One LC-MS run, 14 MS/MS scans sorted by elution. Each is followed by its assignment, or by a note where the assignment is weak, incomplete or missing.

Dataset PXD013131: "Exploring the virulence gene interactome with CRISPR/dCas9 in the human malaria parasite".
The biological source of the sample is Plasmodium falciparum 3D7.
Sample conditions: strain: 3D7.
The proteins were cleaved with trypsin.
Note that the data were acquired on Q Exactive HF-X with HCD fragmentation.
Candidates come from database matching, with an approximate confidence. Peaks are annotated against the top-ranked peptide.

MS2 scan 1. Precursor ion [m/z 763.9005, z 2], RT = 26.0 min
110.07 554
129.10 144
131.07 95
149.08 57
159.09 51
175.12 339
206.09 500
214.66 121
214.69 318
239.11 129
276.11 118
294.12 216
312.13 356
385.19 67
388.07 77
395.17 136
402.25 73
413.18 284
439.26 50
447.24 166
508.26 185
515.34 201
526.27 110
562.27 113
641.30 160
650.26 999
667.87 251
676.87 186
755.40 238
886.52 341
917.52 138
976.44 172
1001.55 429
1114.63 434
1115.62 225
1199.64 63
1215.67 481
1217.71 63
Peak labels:
  175.12 y1 +R
  402.25 y3 +QV
  515.34 y4 +L
  886.52 y7 +NKE
  1001.55 y8 +D
  1114.63 y9 +L
  1215.67 y10 +T
  676.87 y11^2 +H
  312.13 b3 +SSH
  413.18 b4 +T
  526.27 b5 +L
  641.30 b6 +D
  667.87 y11-H2O^2
  294.12 b3-H2O
  395.17 b4-H2O
  508.26 b5-H2O
  385.19 a4
  755.40 precursor-NH3^2
  239.11 internal HT
  110.07 imm(H)
Top hit: SSHTLDNKELQVR
Certainty: firm, 99%
Could also be: nothing close
Mods: none
Backbone bonds with an ion: 8 of 12
Species: Plasmodium falciparum

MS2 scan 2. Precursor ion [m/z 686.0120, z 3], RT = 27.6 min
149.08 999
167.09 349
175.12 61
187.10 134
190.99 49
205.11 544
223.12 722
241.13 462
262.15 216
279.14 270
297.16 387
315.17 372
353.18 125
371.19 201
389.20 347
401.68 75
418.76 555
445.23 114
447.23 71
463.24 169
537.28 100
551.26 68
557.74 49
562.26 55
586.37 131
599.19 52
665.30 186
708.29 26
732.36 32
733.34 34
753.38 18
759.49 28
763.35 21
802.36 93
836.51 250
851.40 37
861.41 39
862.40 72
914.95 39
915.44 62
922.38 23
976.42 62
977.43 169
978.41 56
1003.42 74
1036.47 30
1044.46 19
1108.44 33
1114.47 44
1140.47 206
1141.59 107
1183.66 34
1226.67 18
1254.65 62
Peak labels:
  175.12 y1 +R
  262.15 y2 +S
  551.26 y5 +SMA
  665.30 y6 +N
  802.36 y7 +H
  401.68 y7^2
  915.44 y8 +I
  914.95 y15^2
  1141.59 b9
  1254.65 b10 +I
  753.38 b12^2 +HN
  1226.67 a10
Top hit: LNKEEREIEIHNSMASR
Certainty: good, 90%
Could also be: nothing close
Mods: none
Backbone bonds with an ion: 7 of 16

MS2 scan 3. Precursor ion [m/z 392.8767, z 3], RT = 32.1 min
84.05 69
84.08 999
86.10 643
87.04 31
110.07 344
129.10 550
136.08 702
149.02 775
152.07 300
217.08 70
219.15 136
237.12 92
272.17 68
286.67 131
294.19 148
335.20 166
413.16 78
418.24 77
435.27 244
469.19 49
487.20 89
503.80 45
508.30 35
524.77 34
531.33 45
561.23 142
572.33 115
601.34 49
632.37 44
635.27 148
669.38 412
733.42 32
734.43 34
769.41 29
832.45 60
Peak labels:
  435.27 y3 +LFR
  572.33 y4 +H
  286.67 y4^2
  669.38 y5 +P
  335.20 y5^2
  832.45 y6 +Y
  524.77 y8^2 +DT
  418.24 y3-NH3
  217.08 internal DT
  84.08 imm(K-NH3)
  86.10 imm(L/I)
  110.07 imm(H)
  136.08 imm(Y)
Top hit: KDTYPHLFR
Certainty: firm, 99%
Could also be: nothing close
Mods: none
Backbone bonds with an ion: 5 of 8
Species: Plasmodium falciparum

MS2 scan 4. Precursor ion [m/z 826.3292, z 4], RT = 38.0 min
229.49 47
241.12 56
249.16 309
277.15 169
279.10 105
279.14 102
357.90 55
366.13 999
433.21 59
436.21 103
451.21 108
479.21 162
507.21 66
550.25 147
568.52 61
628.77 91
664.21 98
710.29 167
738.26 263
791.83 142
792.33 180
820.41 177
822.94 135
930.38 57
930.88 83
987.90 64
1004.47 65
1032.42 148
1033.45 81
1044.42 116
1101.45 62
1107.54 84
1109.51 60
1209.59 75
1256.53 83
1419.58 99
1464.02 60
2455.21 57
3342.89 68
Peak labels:
  436.21 y4
  550.25 y5 +N
  1032.42 y10
  1256.53 y12 +SH
  628.77 y12^2
  1419.58 y13 +Y
  710.29 y13^2
  791.83 y14^2 +Y
  930.38 y16^2 +NY
  1044.42 y18^2 +NN
  1101.45 y19^2 +N
  366.13 b3 +SDY
  479.21 b4 +L
  451.21 a4
  277.15 internal YL
  279.10 internal DY
  792.33 y14^2+i
  930.88 y16^2+i
Top hit: SDYLYDDDNNNNNYYYSHSSNGHNSSSR
Certainty: good, 90%
Could also be: nothing close
Mods: none
Backbone bonds with an ion: 11 of 27
Species: Plasmodium falciparum

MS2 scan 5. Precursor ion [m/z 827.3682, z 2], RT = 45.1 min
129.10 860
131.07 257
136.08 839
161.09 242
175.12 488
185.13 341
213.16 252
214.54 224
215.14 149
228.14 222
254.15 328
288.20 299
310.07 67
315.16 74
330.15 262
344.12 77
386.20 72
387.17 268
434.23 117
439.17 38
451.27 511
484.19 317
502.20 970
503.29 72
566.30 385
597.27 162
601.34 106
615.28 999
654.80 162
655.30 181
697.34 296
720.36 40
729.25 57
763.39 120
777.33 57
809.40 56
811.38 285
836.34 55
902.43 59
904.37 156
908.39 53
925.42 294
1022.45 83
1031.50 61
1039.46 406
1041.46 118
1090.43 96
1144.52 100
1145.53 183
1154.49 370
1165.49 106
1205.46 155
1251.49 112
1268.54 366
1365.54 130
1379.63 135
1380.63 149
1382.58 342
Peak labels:
  175.12 y1 +R
  288.20 y2 +L
  451.27 y3 +Y
  566.30 y4 +D
  697.34 y5 +M
  811.38 y6 +N
  925.42 y7 +N
  1039.46 y8 +N
  1154.49 y9 +D
  1268.54 y10 +N
  1382.58 y11 +N
  386.20 b4
  615.28 b6 +ND
  908.39 y7-NH3
  1022.45 y8-NH3
  1365.54 y11-NH3
  254.15 b3-H2O
  597.27 b6-H2O
  215.14 internal TI
  228.14 internal IN
  344.12 internal NND
  136.08 imm(Y)
Top hit: GTINNDNNNMDYLR
Certainty: firm, 99%
Could also be: nothing close
Mods: none
Backbone bonds with an ion: 11 of 13

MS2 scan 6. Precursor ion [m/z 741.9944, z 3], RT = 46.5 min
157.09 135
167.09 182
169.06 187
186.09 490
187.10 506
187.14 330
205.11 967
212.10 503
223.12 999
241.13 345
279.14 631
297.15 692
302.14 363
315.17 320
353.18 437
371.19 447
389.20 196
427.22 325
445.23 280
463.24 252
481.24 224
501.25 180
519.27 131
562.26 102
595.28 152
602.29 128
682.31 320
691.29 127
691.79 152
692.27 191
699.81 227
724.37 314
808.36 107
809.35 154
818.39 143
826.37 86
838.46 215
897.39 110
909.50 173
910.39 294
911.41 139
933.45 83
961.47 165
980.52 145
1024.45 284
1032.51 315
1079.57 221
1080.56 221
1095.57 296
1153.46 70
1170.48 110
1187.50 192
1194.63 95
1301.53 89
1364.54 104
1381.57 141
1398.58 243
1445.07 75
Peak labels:
  481.24 y4
  595.28 y5 +N
  682.31 y6 +S
  910.39 y8 +NN
  1024.45 y9 +N
  1187.50 y10 +Y
  1301.53 y11 +N
  1398.58 y12 +P
  699.81 y12^2
  186.09 b2 +AN
  826.37 b8
  1170.48 y10-NH3
  1381.57 y12-NH3
  691.29 y12-NH3^2
  169.06 b2-NH3
  808.36 b8-H2O
  809.35 b8-NH3
  691.79 y12-NH3^2+i
Top hit: ANYGTGYVPNYNNNSNNYGK
Certainty: good, 90%
Could also be: nothing close
Mods: none
Backbone bonds with an ion: 9 of 19
Species: Plasmodium falciparum

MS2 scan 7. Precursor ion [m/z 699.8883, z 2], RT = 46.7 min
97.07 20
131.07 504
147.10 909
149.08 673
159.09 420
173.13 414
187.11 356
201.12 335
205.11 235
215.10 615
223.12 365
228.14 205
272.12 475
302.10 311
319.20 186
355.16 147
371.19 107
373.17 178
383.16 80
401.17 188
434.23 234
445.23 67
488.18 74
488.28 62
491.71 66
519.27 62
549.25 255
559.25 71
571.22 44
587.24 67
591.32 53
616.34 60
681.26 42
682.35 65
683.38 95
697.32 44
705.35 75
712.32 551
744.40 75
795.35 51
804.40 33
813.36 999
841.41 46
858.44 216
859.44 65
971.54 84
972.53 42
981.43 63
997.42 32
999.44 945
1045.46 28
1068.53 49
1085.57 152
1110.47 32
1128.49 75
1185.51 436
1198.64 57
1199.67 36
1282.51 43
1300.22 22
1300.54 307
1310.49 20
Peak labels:
  488.28 y4
  616.34 y5 +Q
  744.40 y6 +Q
  858.44 y7 +N
  971.54 y8 +L
  1085.57 y9 +N
  1198.64 y10 +I
  201.12 b2 +SI
  841.41 y7-NH3
  1068.53 y9-NH3
  591.32 y10-NH3^2
  173.13 a2
Top hit: SIINLNQQNNIK
Certainty: good, 90%
Could also be: nothing close
Mods: none
Backbone bonds with an ion: 7 of 11
Species: Plasmodium falciparum

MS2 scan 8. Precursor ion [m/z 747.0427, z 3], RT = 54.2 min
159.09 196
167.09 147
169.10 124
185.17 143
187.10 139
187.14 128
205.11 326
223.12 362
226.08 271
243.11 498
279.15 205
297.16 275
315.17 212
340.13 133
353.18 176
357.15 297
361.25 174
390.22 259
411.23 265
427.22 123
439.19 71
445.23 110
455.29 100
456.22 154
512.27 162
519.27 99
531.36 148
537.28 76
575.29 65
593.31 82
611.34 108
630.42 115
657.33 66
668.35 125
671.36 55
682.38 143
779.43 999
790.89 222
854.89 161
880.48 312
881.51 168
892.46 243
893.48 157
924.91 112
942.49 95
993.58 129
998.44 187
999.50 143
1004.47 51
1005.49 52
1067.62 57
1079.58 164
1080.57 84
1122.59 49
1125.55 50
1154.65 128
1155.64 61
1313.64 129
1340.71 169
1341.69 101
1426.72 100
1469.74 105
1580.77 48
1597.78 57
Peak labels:
  361.25 y3 +TIK
  531.36 y5 +GI
  630.42 y6 +V
  881.51 y8 +NH
  1067.62 y9 +W
  1154.65 y10 +S
  1340.71 y12 +GE
  1469.74 y13 +E
  1597.78 y14 +Q
  892.46 y16^2 +SV
  243.11 b2 +NQ
  357.15 b3 +N
  456.22 b4 +V
  854.89 b15^2
  1580.77 y14-NH3
  790.89 y14-NH3^2
  226.08 b2-NH3
  340.13 b3-NH3
  439.19 b4-NH3
  297.16 internal SVQ-H2O
  315.17 internal SVQ
  159.09 imm(W)
Top hit: NQNVSVQEGESWNHVGITIK
Certainty: firm, 99%
Could also be: nothing close
Mods: none
Backbone bonds with an ion: 12 of 19
Species: Plasmodium falciparum

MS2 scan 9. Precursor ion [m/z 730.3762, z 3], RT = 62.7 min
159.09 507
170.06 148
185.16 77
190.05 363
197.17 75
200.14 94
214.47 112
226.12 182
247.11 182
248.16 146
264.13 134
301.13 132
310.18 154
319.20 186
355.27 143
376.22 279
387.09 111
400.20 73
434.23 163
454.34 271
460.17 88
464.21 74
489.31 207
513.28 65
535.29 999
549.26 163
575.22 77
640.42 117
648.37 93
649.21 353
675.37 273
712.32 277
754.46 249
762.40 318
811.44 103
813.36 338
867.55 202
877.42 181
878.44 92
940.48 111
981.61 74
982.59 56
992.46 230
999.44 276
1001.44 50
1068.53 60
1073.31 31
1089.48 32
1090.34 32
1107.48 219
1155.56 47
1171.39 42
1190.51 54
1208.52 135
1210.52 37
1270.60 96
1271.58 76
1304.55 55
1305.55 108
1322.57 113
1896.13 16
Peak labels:
  319.20 y3 +TAK
  376.22 y4 +G
  489.31 y5 +I
  675.37 y7 +GE
  762.40 y8 +S
  877.42 y9 +D
  992.46 y10 +D
  1107.48 y11 +D
  1208.52 y12 +T
  1322.57 y13 +N
  355.27 b3 +KLI
  454.34 b4 +V
  640.42 b5 +W
  754.46 b6 +N
  867.55 b7 +I
  200.14 y2-H2O
  1089.48 y11-H2O
  1190.51 y12-H2O
  1305.55 y13-NH3
  400.20 internal VWN
  513.28 internal IVWN
  159.09 imm(W)
Top hit: KLIVWNINTDDDSGEIGTAK
Certainty: firm, 99%
Could also be: nothing close
Mods: none
Backbone bonds with an ion: 14 of 19
Species: Plasmodium falciparum

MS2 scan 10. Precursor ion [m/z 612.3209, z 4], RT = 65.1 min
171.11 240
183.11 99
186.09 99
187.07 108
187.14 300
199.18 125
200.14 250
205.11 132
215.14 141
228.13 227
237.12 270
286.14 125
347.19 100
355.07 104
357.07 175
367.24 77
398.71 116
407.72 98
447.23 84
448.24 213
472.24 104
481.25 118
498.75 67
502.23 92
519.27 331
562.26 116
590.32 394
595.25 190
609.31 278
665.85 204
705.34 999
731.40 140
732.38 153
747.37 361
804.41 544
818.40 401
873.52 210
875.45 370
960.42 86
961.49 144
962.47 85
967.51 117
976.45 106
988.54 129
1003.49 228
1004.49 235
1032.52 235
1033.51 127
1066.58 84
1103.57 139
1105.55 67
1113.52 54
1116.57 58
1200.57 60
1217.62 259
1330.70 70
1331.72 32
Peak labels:
  873.52 y8
  988.54 y9 +D
  1103.57 y10 +D
  1217.62 y11 +N
  609.31 y11^2
  1330.70 y12 +I
  665.85 y12^2
  519.27 b4
  747.37 b6 +LD
  818.40 b7 +A
  1003.49 b9 +AN
  1116.57 b10 +L
  1200.57 y11-NH3
  502.23 b4-NH3
Top hit: KENFLDAANLINDDSGLNNLKK
Certainty: tentative, 45%
Could also be: KENFLDAANLLNDDSGLNNLKK - tentative, 45%
The sequence fits with Ile and with Leu.
Further peaks fit a co-eluting peptide: TLKGETTTEAVDAATAEK, 3+, precursor 612.65. Ions: b2 215.14, y3 347.19, y4 448.24, y6 590.32, y7 705.34, b7 731.40, y8 804.41, y9 875.45, b9 961.49, y10 1004.49, b10 1032.52

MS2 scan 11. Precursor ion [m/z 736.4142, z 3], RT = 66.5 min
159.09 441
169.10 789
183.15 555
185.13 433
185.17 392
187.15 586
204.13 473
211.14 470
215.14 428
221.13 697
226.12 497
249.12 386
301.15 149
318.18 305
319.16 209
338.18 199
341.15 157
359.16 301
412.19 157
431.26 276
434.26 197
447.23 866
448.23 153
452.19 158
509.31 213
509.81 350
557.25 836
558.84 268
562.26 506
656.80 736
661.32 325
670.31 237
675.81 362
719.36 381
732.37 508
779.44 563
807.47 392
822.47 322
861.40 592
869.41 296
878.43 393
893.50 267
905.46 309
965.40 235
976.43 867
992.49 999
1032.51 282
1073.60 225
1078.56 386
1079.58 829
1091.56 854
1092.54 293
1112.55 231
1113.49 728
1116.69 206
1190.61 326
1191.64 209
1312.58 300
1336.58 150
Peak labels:
  434.26 y4
  905.46 y8
  992.49 y9 +S
  1091.56 y10 +V
  338.18 b3 +ISH
  807.47 b7
  509.31 b9^2 +PL
  1116.69 b10 +V
  558.84 b10^2
Top hit: ISHLKEVPLVVSNDIESLSK
Certainty: good, 90%
Could also be: nothing close
Mods: none
Backbone bonds with an ion: 7 of 19
Species: Plasmodium falciparum

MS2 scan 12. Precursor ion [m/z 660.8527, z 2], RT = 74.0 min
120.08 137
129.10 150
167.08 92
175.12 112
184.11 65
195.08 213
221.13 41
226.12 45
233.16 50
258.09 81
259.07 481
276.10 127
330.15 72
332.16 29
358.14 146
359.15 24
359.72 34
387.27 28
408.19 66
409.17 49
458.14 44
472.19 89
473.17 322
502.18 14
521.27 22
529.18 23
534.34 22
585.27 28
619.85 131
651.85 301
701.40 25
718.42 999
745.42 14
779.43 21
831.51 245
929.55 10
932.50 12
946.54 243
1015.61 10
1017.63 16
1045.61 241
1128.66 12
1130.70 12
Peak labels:
  175.12 y1 +R
  387.27 y3 +LV
  534.34 y4 +F
  718.42 y6 +PS
  359.72 y6^2
  831.51 y7 +I
  946.54 y8 +D
  1045.61 y9 +V
  276.10 b2 +QM[Oxidation]
  701.40 y6-NH3
  258.09 b2-H2O
  259.07 b2-NH3
  358.14 b3-NH3
  472.19 b4-H2O
  473.17 b4-NH3
  585.27 b5-H2O
  651.85 precursor-H2O^2
  332.16 internal PSF
  120.08 imm(F)
Top hit: QM[Oxidation]VDIPSFLVR
Certainty: firm, 99%
Could also be: nothing close
Mods: oxidation on M2
Backbone bonds with an ion: 7 of 10
Species: Plasmodium falciparum

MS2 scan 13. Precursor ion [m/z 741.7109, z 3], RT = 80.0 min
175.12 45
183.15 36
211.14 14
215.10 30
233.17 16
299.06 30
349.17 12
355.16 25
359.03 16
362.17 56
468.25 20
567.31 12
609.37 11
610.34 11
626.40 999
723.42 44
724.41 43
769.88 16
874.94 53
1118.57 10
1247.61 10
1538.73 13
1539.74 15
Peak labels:
  349.17 y3 +SDK
  1118.57 y10
  1247.61 y11 +E
  1538.73 y14 +SGF
  769.88 y14^2
  874.94 y16^2 +PI
  215.10 b2 +VD
  362.17 b3 +F
  1539.74 y14+i
Top hit: VDFIPISGFEGDNLIEKSDK
Certainty: good, 90%
Could also be: nothing close
Mods: none
Backbone bonds with an ion: 7 of 19
Species: Plasmodium falciparum

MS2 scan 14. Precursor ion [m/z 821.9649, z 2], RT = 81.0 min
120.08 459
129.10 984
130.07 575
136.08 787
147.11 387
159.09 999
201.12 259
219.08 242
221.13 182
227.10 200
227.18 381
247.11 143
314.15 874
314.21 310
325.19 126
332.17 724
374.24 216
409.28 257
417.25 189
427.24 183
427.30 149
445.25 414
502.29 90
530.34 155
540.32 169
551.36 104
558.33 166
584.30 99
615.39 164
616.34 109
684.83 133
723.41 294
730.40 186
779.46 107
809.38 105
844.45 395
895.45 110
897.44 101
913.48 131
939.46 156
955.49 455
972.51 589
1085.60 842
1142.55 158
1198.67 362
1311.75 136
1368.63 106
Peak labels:
  147.11 y1 +K
  374.24 y3 +NI
  502.29 y4 +Q
  615.39 y5 +L
  730.40 y6 +D
  844.45 y7 +N
  972.51 y8 +Q
  1085.60 y9 +I
  1198.67 y10 +L
  1311.75 y11 +L
  219.08 b2 +MS
  332.17 b3 +I
  445.25 b4 +L
  558.33 b5 +L
  129.10 y1-H2O
  955.49 y8-NH3
  314.15 b3-H2O
  427.24 b4-H2O
  540.32 b5-H2O
  417.25 a4
  530.34 a5
  201.12 internal SI
  227.18 internal IL
  314.21 internal SIL
Top hit: MSILLIQNDLQNIK
Certainty: firm, 99%
Could also be: nothing close
Mods: none
Backbone bonds with an ion: 11 of 13
Species: Plasmodium falciparum